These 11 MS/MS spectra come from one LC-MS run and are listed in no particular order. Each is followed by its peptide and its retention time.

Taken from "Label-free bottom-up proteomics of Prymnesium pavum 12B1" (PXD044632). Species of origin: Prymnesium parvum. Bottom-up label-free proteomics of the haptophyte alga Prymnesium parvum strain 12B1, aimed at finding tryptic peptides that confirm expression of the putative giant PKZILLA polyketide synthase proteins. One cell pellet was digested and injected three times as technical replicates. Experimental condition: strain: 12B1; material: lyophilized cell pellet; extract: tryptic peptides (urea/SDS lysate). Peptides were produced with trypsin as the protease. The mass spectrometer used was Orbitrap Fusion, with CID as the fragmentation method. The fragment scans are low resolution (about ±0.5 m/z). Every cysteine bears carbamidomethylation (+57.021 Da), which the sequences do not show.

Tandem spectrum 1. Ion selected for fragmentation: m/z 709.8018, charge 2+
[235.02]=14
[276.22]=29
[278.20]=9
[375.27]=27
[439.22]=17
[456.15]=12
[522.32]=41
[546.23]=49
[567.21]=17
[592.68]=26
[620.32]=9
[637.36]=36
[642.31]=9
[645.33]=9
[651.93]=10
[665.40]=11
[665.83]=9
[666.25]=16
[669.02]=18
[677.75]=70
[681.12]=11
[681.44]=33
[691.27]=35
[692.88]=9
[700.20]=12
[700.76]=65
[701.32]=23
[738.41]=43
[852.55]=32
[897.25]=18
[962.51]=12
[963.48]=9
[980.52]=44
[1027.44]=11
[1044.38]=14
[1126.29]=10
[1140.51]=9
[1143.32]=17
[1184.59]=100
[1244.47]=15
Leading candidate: SM[Oxidation]GM[Oxidation]QNTDFVTR
Estimated confidence: 0.99
Also possible: none found
Annotation:
276.22: y2
375.27: y3
522.32: y4
637.36: y5
738.41: y6
852.55: y7
980.52: y8
1184.59: y10
666.25: y11^2+
235.02: b2
439.22: b4
567.21: b5
681.44: b6
897.25: b8
1044.38: b9
1244.47: b11
620.32: y5-NH3
962.51: y8-H2O
1027.44: b9-NH3
700.76: prec-H2O^2+
RT (min): 37.7

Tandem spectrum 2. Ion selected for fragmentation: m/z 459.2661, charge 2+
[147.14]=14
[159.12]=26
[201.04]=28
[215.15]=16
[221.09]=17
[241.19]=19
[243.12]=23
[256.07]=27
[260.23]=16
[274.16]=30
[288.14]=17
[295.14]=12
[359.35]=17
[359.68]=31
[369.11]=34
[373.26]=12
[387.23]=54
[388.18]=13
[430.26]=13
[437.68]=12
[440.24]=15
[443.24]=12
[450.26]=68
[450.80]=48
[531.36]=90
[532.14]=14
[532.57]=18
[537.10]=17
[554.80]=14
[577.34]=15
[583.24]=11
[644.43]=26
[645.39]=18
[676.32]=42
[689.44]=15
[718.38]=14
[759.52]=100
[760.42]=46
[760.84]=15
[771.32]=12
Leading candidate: ASDIASLLK
Estimated confidence: 0.99
Also possible: none found
Annotation:
147.14: y1
260.23: y2
373.26: y3
531.36: y5
644.43: y6
759.52: y7
159.12: b2
274.16: b3
387.23: b4
771.32: b8
256.07: b3-H2O
440.24: b5-H2O
430.26: a5
450.26: prec-H2O^2+
388.18: b4 isotope
760.42: y7 isotope
RT (min): 76.7

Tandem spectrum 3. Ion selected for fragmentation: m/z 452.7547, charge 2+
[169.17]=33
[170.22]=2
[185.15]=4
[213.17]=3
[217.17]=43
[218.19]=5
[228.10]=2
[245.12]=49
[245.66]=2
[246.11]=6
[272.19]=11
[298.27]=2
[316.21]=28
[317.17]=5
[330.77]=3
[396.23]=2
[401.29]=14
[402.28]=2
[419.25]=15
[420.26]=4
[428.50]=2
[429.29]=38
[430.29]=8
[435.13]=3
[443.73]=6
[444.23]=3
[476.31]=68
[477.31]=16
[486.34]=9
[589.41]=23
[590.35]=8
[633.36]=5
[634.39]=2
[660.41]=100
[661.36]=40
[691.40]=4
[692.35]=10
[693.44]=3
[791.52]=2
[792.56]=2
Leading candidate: LMALGFPR
Estimated confidence: 0.99
Also possible: none found
Annotation:
272.19: y2
419.25: y3
476.31: y4
589.41: y5
660.41: y6
330.77: y6^2+
791.52: y7
396.23: y7^2+
245.12: b2
316.21: b3
429.29: b4
486.34: b5
633.36: b6
228.10: b2-NH3
298.27: b3-H2O
217.17: a2
401.29: y3-H2O or a4
420.26: y3 isotope
430.29: b4 isotope
477.31: y4 isotope
590.35: y5 isotope
634.39: b6 isotope
661.36: y6 isotope
RT (min): 84.3

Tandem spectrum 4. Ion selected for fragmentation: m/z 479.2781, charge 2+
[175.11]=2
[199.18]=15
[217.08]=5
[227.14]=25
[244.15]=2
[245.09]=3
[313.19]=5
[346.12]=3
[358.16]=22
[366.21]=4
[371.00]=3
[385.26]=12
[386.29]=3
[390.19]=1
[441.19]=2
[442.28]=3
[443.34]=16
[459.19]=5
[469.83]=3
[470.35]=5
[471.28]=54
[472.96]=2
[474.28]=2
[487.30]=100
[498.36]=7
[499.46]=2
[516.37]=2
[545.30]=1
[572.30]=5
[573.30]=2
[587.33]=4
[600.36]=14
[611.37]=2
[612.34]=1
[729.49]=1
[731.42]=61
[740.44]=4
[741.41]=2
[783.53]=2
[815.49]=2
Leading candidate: LLMIPGSAR
Estimated confidence: 0.99
Also possible: none found
Annotation:
175.11: y1
487.30: y5
600.36: y6
731.42: y7
366.21: y7^2+
227.14: b2
358.16: b3
471.28: b4
199.18: a2
443.34: a4
RT (min): 73.3

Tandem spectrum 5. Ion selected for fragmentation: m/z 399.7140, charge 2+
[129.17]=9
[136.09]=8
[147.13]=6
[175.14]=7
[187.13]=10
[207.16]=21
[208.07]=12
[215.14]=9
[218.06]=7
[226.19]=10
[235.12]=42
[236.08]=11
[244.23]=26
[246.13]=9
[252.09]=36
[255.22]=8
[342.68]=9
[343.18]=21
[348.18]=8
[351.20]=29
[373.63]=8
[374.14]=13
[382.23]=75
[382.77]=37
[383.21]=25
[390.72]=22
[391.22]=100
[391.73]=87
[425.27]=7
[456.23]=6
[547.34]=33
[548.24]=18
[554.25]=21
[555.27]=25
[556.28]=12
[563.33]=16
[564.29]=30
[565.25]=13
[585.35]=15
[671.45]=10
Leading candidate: NHGFVPK
Estimated confidence: 0.99
Also possible: none found
Annotation:
147.13: y1
244.23: y2
343.18: y3
547.34: y5
342.68: y6^2+
252.09: b2
456.23: b4
555.27: b5
129.17: y1-H2O
226.19: y2-H2O
235.12: b2-NH3
390.72: prec-H2O^2+
556.28: b5 isotope
RT (min): 14.7

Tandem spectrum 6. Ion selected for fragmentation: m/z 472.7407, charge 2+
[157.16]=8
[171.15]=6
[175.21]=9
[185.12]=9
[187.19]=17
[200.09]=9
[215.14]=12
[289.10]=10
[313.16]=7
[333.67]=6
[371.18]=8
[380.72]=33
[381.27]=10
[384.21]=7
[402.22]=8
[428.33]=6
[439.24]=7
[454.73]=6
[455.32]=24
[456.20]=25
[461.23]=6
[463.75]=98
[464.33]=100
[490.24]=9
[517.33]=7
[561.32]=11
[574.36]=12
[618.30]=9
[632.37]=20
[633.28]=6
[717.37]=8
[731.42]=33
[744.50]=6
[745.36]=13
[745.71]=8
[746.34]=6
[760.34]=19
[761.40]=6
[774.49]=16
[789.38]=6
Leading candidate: LAQDDINR
Estimated confidence: 0.98
Also possible: none found
Annotation:
175.21: y1
289.10: y2
402.22: y3
517.33: y4
632.37: y5
760.34: y6
380.72: y6^2+
185.12: b2
313.16: b3
428.33: b4
384.21: y3-H2O
463.75: prec-H2O^2+
633.28: y5 isotope
761.40: y6 isotope
RT (min): 24.2

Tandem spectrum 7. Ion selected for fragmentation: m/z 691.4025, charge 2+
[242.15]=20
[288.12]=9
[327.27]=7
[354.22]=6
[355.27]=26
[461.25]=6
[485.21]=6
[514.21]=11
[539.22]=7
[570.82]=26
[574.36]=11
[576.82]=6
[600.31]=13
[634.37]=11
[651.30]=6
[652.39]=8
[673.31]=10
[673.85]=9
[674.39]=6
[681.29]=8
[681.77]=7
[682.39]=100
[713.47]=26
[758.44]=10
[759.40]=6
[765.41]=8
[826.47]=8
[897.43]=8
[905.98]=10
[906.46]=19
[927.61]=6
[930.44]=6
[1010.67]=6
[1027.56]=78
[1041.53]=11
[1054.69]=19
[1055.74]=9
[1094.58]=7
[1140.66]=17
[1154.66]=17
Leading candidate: QVLNTILDIQPK
Estimated confidence: 0.99
Also possible: none found
Annotation:
485.21: y4
600.31: y5
713.47: y6
826.47: y7
927.61: y8
1041.53: y9
1154.66: y10
897.43: b8
1010.67: b9
354.22: y3-H2O
539.22: b5-NH3
651.30: b6-H2O
652.39: b6-NH3
765.41: b7-NH3
682.39: prec-H2O^2+
RT (min): 92.2

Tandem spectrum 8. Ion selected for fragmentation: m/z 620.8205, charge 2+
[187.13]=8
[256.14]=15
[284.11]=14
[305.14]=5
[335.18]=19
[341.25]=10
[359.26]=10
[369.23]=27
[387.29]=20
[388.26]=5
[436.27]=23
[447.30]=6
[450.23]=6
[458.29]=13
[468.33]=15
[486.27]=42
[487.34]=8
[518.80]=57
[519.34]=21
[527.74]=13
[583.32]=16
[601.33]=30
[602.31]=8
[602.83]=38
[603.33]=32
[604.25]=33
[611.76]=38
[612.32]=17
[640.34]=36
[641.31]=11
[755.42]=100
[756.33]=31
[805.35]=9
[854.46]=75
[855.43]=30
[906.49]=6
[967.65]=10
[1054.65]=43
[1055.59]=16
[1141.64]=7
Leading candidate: VSSLVDGFTSTK
Estimated confidence: 0.99
Also possible: none found
Annotation:
335.18: y3
436.27: y4
583.32: y5
640.34: y6
755.42: y7
854.46: y8
967.65: y9
1054.65: y10
527.74: y10^2+
1141.64: y11
187.13: b2
387.29: b4
486.27: b5
601.33: b6
805.35: b8
906.49: b9
256.14: b3-H2O
369.23: b4-H2O
468.33: b5-H2O
359.26: a4
458.29: a5
611.76: prec-H2O^2+
388.26: b4 isotope
487.34: b5 isotope
602.31: b6 isotope
641.31: y6 isotope
756.33: y7 isotope
855.43: y8 isotope
1055.59: y10 isotope
RT (min): 70.8

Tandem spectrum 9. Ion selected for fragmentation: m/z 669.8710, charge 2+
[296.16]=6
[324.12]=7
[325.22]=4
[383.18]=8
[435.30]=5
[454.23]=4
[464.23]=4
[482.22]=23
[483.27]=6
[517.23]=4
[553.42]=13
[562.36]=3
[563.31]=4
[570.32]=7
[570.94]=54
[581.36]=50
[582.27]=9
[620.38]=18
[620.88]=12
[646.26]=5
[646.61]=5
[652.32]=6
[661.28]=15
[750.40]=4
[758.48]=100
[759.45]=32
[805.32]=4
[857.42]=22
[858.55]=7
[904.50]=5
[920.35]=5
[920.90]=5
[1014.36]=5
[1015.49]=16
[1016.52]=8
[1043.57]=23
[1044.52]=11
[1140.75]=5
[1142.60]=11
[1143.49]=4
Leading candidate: VPVGEVPPELFR
Estimated confidence: 0.99
Also possible: none found
Annotation:
435.30: y3
758.48: y6
857.42: y7
1043.57: y9
1142.60: y10
620.38: y11^2+
296.16: b3
482.22: b5
581.36: b6
904.50: b9
464.23: b5-H2O
563.31: b6-H2O
454.23: a5
483.27: b5 isotope
582.27: b6 isotope
759.45: y6 isotope
858.55: y7 isotope
1044.52: y9 isotope
1143.49: y10 isotope
RT (min): 89.2

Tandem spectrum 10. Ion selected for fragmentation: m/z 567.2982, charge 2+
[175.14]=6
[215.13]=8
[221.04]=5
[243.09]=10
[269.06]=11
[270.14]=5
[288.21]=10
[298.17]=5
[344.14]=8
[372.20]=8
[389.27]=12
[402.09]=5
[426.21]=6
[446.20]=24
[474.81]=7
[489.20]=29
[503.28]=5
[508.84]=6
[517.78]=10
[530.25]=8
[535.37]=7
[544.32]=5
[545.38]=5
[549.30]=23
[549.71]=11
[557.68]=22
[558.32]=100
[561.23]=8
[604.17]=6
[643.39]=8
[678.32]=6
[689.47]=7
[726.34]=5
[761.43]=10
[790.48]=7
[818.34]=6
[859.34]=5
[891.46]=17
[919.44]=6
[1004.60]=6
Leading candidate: LETM[Oxidation]LNQIR
Estimated confidence: 0.99
Also possible: none found
Annotation:
175.14: y1
288.21: y2
530.25: y4
643.39: y5
790.48: y6
891.46: y7
446.20: y7^2+
243.09: b2
344.14: b3
604.17: b5
215.13: a2
818.34: a7
558.32: prec-H2O^2+
RT (min): 52.7

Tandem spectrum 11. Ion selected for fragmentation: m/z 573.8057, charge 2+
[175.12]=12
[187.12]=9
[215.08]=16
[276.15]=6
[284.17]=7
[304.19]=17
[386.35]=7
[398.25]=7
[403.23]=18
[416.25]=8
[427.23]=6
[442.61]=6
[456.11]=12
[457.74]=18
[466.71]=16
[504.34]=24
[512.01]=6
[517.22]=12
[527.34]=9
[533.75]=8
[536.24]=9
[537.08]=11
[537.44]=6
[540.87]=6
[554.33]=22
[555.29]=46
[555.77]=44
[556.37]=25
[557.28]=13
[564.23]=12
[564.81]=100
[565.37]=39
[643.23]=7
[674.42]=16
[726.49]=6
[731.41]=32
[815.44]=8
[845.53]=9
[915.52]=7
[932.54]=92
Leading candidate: LTSNGVATVER
Estimated confidence: 0.99
Also possible: none found
Annotation:
175.12: y1
304.19: y2
403.23: y3
504.34: y4
674.42: y6
731.41: y7
845.53: y8
932.54: y9
466.71: y9^2+
517.22: y10^2+
215.08: b2
416.25: b4
643.23: b7
386.35: y3-NH3
915.52: y9-NH3
457.74: y9-H2O^2+
284.17: b3-H2O
398.25: b4-H2O
554.33: b6-H2O
555.29: b6-NH3
726.49: b8-H2O
187.12: a2
815.44: a9
564.81: prec-H2O^2+
RT (min): 34.1